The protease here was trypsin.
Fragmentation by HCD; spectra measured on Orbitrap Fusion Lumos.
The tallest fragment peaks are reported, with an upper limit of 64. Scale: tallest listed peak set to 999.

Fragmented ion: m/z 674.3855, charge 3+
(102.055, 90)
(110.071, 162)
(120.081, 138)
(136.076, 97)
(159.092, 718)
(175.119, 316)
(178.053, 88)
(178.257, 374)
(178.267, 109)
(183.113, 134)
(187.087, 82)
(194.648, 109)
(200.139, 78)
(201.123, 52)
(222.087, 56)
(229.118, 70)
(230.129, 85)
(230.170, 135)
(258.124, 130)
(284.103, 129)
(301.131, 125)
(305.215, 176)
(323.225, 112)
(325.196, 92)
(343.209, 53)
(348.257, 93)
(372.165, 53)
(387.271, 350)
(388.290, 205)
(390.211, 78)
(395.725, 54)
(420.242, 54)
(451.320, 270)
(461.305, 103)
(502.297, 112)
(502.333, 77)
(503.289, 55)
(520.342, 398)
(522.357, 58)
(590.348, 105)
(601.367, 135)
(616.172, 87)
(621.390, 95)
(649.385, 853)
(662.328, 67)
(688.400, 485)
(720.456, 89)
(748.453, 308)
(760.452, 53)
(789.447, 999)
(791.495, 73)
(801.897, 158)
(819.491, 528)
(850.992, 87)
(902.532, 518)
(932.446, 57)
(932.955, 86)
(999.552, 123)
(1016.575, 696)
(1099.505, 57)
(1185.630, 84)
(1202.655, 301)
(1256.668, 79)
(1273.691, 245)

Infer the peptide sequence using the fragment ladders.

Neutral mass 2020.135 Da (precursor m/z 674.3855, 3+).

We read the y series from the C-terminus, starting from water plus a proton (19.018):
y1 175.119: +156.101 = R
y3 387.271: +212.152 = a gap that could be L/I + V
y4 502.297: +115.026 = D
y5 601.367: +99.070 = V
y6 688.400: +87.033 = S
y7 789.447: +101.047 = T
y8 902.532: +113.085 = L/I
y9 1016.575: +114.043 = N
y10 1202.655: +186.080 = W
y11 1273.691: +71.036 = A
Difference between MH+ and the last y ion: 747.45 = residues left unassigned

Reading from the N-terminal end, the b series starts at a proton (1.007):
b2 520.342: +519.335 = a gap that could be K(+304.21) + S
b3 649.385: +129.043 = E
b4 748.453: +99.068 = V
b5 819.491: +71.038 = A

Sequence with mass gaps: [519.335]EVAWNLTSVD[212.152]R. Mass does not tell L from I, so L stands for either.

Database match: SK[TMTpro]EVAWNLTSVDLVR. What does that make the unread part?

519.335 = SK[TMTpro] (calculated 519.334)
212.152 = LV (calculated 212.152)
The whole peptide comes to 2020.128 Da, against 2020.135 measured.

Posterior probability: 99%
Labelled peaks: 102.055 (imm E); 159.092 (imm W); 175.119 (y1); 201.123 (int. EV-CO); 229.118 (int. EV); 230.129 (int. AW-CO); 258.124 (int. AW); 301.131 (int. WN); 305.215 (whole tag); 325.196 (b3 2+); 372.165 (int. AWN); 387.271 (y3); 502.297 (y4); 502.333 (b2-H2O); 503.289 (b6 2+); 520.342 (b2); 601.367 (y5); 621.390 (a3); 649.385 (b3); 688.400 (y6); 720.456 (a4); 748.453 (b4); 789.447 (y7); 791.495 (a5); 819.491 (b5); 902.532 (y8); 999.552 (y9-NH3); 1016.575 (y9); 1185.630 (y10-NH3); 1202.655 (y10); 1256.668 (y11-NH3); 1273.691 (y11)